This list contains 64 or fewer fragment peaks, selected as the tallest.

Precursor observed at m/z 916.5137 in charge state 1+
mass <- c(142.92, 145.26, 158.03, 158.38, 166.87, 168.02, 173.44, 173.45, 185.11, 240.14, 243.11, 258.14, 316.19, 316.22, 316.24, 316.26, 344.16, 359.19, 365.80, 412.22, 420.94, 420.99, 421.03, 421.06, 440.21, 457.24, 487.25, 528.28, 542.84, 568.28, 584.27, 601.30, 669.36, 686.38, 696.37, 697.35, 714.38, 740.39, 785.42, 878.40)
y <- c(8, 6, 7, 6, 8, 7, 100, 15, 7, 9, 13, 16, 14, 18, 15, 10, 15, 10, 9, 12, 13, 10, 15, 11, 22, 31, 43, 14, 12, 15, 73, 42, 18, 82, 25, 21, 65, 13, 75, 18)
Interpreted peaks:
ion	m/z
b2 +KE	258.14
b3 +T	359.19
b5 +GA	487.25
b6 +N	601.30
b7 +L	714.38
b8 +A	785.42
b6-17	584.27
b7-18	696.37
b7-17	697.35
a7	686.38
int(GAN)	243.11
int(TGAN)	344.16
ID: KETGANLAI
Certainty: 99%
Mods: none
Monoisotopic mass: 915.5025 Da
Cleavages seen: 6 of 8
Source protein: T-complex protein 1 subunit epsilon (CCT5, P48643)
Location: 293-301

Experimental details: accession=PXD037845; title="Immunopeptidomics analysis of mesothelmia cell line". This one is from Homo sapiens. The peptides were measured without protease digestion. The experiment used Orbitrap Fusion as its mass spectrometer.